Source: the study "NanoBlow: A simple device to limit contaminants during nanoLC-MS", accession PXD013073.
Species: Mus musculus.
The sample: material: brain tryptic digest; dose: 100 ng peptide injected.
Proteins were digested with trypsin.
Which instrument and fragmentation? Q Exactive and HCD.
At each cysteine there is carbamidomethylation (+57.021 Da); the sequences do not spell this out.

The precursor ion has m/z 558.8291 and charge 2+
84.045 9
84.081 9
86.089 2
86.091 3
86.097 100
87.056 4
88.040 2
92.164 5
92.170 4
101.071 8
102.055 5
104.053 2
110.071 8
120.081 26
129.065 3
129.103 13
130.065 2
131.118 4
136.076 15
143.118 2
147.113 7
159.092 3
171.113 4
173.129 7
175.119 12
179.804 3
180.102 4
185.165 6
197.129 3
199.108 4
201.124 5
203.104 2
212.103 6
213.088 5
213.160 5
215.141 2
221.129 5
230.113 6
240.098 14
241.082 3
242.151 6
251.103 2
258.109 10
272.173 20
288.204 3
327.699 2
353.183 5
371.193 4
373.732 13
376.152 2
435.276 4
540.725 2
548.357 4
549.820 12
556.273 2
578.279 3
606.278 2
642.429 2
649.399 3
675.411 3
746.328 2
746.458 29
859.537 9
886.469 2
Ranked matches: {"QELPTLFLR": "99%"}
PTMs: none | Molecular formula: C52H85N13O14 | Error: +8.7 ppm | Bond coverage: 7 of 8 | From protein: Uncharacterized protein (2310061I04Rik, Q3UM69) | Location: 180-188 | Organism: Mus musculus | Order taken from the database: Q1-E2
Peak labels:
84.045 9 E-H2O immonium
84.081 9 ?
86.089 2 ?
86.091 3 ?
86.097 100 L/I immonium
87.056 4 ?
88.040 2 ?
92.164 5 ?
92.170 4 ?
101.071 8 a1+
102.055 5 E immonium
104.053 2 ?
110.071 8 ?
120.081 26 F immonium
129.065 3 ?
129.103 13 ?
130.065 2 ?
131.118 4 ?
136.076 15 ?
143.118 2 ?
147.113 7 ?
159.092 3 ?
171.113 4 int PT-CO
173.129 7 ?
175.119 12 y1+
179.804 3 ?
180.102 4 ?
185.165 6 ?
197.129 3 int TL-H2O
199.108 4 int PT
201.124 5 ?
203.104 2 ?
212.103 6 ?
213.088 5 ?
213.160 5 ?
215.141 2 int TL
221.129 5 ?
230.113 6 a2+
240.098 14 b2-H2O+
241.082 3 b2-NH3+
242.151 6 ?
251.103 2 ?
258.109 10 b2+
272.173 20 ?
288.204 3 y2+
327.699 2 ?
353.183 5 b3-H2O+
371.193 4 b3+
373.732 13 y6++
376.152 2 ?
435.276 4 y3+
540.725 2 ?
548.357 4 y4+
549.820 12 prec-H2O++
556.273 2 ?
578.279 3 ?
606.278 2 ?
642.429 2 ?
649.399 3 y5+
675.411 3 ?
746.328 2 ?
746.458 29 y6+
859.537 9 y7+
886.469 2 ?